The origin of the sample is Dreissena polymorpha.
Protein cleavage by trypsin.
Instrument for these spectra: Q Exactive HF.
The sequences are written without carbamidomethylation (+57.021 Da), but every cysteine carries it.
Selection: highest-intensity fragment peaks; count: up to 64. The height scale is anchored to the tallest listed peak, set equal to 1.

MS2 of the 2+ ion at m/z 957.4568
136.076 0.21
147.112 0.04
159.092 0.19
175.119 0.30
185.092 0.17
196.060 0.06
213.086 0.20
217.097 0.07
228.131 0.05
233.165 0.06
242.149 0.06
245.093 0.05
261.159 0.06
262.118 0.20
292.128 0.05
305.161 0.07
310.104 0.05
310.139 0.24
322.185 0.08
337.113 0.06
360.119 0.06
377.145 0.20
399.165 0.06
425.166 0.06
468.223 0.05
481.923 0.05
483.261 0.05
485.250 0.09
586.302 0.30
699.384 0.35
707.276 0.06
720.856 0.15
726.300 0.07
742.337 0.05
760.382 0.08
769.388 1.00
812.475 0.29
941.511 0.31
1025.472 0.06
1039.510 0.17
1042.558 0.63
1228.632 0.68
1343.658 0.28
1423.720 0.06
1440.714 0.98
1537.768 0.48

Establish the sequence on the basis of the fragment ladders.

The precursor at m/z 957.4568 with charge 2+ has a neutral mass of 1912.899 Da.

Reading from the C-terminal end, the y series starts at water plus a proton (19.018):
y1 175.119: +156.101 = R
y2 322.185: +147.066 = F
y3 485.250: +163.065 = Y
y4 586.302: +101.052 = T
y5 699.384: +113.082 = L/I
y6 812.475: +113.091 = L/I
y7 941.511: +129.036 = E
y8 1042.558: +101.047 = T
y9 1228.632: +186.074 = W
y10 1343.658: +115.026 = D
y11 1440.714: +97.056 = P
y12 1537.768: +97.054 = P
Going from the last y ion to the whole peptide (MH+): 376.14 = a gap of unknown composition

From a start of one proton (1.007), the b ions read from the N-terminal end:
b2 262.118: +261.111 = a gap consistent with F + N
b3 377.145: +115.027 = D

These singly charged ions give only part of the sequence: <261.111>DPPDWTELLTYFR. Read L as L or I.

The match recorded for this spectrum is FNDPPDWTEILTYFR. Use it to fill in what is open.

261.111: FN, 261.111 by calculation
The peptide's calculated mass is 1912.900 Da.

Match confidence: 99%
Marked peaks:
769.388: y12²⁺
1440.714: y11
1228.632: y9
1042.558: y8
1537.768: y12
699.384: y5
941.511: y7
586.302: y4
175.119: y1
812.475: y6
1343.658: y10
310.139: internal-DPP
136.076: imm Y
213.086: internal-DP
377.145: b3
262.118: b2
159.092: imm W
185.092: internal-DP-CO
720.856: y11²⁺
485.250: y3
322.185: y2
760.382: y12-H2O²⁺
305.161: y2-NH3
360.119: b3-NH3
425.166: internal-DPPD
399.165: internal-PDW
742.337: internal-PDWTEI
468.223: y3-NH3
245.093: b2-NH3